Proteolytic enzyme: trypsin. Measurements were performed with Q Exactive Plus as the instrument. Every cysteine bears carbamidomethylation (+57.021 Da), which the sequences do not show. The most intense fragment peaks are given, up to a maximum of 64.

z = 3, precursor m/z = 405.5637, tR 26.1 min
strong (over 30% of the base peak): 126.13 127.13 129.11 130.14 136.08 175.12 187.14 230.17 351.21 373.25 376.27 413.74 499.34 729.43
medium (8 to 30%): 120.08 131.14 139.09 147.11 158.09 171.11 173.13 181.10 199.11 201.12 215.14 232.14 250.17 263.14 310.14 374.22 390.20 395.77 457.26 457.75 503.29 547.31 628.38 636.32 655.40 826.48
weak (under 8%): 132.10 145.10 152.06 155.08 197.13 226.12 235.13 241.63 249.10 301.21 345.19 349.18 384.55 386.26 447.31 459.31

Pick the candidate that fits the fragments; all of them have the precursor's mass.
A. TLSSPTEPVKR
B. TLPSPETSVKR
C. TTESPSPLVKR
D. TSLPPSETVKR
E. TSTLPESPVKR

Pick A, TLSSPTEPVKR. Count of matched b and y ions: 9 for A, 2 for B, 1 for C, 2 for D and 3 for E.

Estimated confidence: secure
Interpreted peaks:
- 175.12: y1
- 499.34: y4
- 250.17: y4++
- 628.38: y5
- 729.43: y6
- 826.48: y7
- 413.74: y7++
- 457.26: y8++
- 215.14: b2
- 158.09: y1-NH3
- 197.13: b2-H2O
- 187.14: a2